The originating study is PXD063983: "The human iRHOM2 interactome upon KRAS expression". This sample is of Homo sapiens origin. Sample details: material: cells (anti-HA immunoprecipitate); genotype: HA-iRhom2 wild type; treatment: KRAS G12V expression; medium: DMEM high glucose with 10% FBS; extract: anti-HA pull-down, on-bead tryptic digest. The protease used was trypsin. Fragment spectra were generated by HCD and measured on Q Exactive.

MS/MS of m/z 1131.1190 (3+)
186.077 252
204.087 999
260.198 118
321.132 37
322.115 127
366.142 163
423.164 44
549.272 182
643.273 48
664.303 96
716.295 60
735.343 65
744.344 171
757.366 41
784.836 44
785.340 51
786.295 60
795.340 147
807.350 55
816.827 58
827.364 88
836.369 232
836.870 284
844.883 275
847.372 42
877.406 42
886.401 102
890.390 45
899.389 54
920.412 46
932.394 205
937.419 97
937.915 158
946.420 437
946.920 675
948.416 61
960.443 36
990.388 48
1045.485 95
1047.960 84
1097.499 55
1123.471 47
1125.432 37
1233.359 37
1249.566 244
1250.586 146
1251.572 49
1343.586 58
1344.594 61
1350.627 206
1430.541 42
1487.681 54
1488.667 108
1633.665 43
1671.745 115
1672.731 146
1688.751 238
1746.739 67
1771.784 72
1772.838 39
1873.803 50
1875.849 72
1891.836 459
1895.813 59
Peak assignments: y(2) +IK at 260.198 | y(4) +C(cam)E at 549.272 | y(5) +D at 664.303 | y(6) +M at 795.340 | y(7) +H at 932.394 | y(8) +L at 1045.485 | y(10) +GF at 1249.566 | y(11) +T at 1350.627 | y(12) +H at 1487.681 | y(12)++ at 744.344 | b(7) at 757.366 | y(12)-H2O++ at 735.343 | b(3)-H2O at 321.132 | b(3)-NH3 at 322.115 | b(4)-NH3 at 423.164 | b(8)-NH3 at 877.406 | b(10)-NH3 at 1123.471 | ox HexNAc-H2O at 186.077 | ox HexNAc at 204.087 | ox HexHexNAc at 366.142 | Y0++ at 844.883 | Y1++ at 946.420 | Y2++ at 1047.960 | Y0 at 1688.751 | Y1 at 1891.836 | Y1++ isotope at 946.920
Possible identities: {"SN(HexNAc2Hex8)HTGFLHMDC(cam)EIK": "90%"}
Modified residues: an N-glycan of composition HexNAc2Hex8 on N2 and carbamidomethylation on C11
Formula: C135H215N23O73S2
Calculated monoisotopic mass: 3390.3260 Da
Share of listed intensity explained: 65%
Bonds covered: 9 of 13
Protein's organism: Homo sapiens
Residues whose order the peaks leave open: S1-N2, G5-F6, C11-E12, I13-K14